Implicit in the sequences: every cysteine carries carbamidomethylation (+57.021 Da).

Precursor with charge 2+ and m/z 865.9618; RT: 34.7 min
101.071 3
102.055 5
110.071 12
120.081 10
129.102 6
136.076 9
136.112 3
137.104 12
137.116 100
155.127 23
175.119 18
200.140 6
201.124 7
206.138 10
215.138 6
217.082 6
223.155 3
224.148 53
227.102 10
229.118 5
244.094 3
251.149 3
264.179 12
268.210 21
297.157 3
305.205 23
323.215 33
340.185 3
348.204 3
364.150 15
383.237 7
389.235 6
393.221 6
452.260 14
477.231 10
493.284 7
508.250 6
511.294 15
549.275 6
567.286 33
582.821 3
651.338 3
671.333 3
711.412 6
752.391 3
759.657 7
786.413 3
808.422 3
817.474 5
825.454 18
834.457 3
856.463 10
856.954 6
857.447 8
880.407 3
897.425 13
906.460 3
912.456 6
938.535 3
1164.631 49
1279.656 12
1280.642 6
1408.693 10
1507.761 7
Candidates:
1. SK[+8.0142]VEDPEINSIQDIK[+8.0142] (0.99)
PTMs: a heavy SILAC label on K2 and a heavy SILAC label on K15; Elemental formula: C61[13C]12H123N15[15N]4O28; Intensity explained: 70%; From protein: Protein RRP5 homolog (PDCD11, Q14690)
Assignments:
mz,ion
155.127,y1
268.210,y2
383.237,y3
511.294,y4
711.412,y6
825.454,y7
938.535,y8
1164.631,y10
582.821,y10(2+)
1279.656,y11
1408.693,y12
1507.761,y13
224.148,b2
323.215,b3
452.260,b4
567.286,b5
906.460,b8
137.116,y1-18
493.284,y4-18
808.422,y7-17
206.138,b2-18
305.205,b3-18
549.275,b5-18
856.954,parent-18(2+)
857.447,parent-17(2+)
201.124,internal SI
227.102,internal PE
229.118,internal VE
244.094,internal QD
340.185,internal PEI
101.071,Q immonium
102.055,E immonium

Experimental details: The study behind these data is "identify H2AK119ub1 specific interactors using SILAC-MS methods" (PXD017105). The material is from Homo sapiens. The sample was digested using trypsin. For these measurements the instrument was Q Exactive and fragmentation was done by HCD.